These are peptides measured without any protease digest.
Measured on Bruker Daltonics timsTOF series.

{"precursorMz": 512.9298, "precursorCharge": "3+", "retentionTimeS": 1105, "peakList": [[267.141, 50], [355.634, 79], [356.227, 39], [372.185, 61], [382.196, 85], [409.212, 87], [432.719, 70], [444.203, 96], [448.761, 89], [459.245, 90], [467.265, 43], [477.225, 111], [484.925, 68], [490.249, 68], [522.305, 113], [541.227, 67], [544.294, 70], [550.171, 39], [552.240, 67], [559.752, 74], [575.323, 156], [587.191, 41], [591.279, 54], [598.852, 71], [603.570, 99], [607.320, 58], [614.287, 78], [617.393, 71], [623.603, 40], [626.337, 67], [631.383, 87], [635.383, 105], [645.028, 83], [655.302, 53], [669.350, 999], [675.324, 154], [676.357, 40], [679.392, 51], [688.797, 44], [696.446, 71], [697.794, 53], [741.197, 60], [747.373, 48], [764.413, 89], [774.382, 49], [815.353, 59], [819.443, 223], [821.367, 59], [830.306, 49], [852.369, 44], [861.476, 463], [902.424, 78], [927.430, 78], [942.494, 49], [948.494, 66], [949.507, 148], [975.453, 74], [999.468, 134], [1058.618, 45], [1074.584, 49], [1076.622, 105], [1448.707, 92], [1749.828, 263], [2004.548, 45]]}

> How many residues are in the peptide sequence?
14 residues.

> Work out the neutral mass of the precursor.
Multiplying (m/z − 1.00728) by 3 gives a neutral mass of 1535.768 Da.

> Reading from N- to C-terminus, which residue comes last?
Residue: tyrosine (Y).

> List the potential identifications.
AQSSSKSPELLARY (90%)

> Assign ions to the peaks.
y(3) 409.21
y(4) 522.31
y(5) 635.38
y(12)^2+ 669.35
y(6)-NH3 747.37
y(6) 764.41
y(7) 861.48
b(9) 902.42
y(8) 948.49
y(9)-H2O 1058.62
y(9) 1076.62
y(13)-NH3 1448.71

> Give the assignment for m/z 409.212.
m/z 409.212 = y(3); the last 3 residues (ARY), charge 1+.